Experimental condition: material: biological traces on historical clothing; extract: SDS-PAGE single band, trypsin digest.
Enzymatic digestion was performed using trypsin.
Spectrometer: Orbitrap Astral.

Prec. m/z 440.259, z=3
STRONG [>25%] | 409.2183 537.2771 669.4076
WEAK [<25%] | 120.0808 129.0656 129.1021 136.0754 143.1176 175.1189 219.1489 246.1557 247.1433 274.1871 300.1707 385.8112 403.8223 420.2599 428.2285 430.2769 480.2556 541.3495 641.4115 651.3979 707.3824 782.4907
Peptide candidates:
#1 KIWLAGIGAYAR	85%
#2 KIWLAGLGAYAR	15%
The I/L forms fit the peaks equally well.
Modifications: none
Formula: C63H99N17O14
Theoretical neutral mass: 1317.7557 Da
Explained intensity: 81%
Cleavages seen: 8 of 11
Precursor neutral mass: 1317.755 Da
Order not shown by the fragments: K1-L4
What each peak is, assuming the first:
129.0656,int. AG
136.0754,Y immonium
175.1189,y1
246.1557,y2
300.1707,int. IW
409.2183,y3
420.2599,b8²⁺
428.2285,int. WLAG
480.2556,y4
537.2771,y5
541.3495,b4
641.4115,a6
651.3979,b6-H2O
669.4076,b6
707.3824,y7
782.4907,b7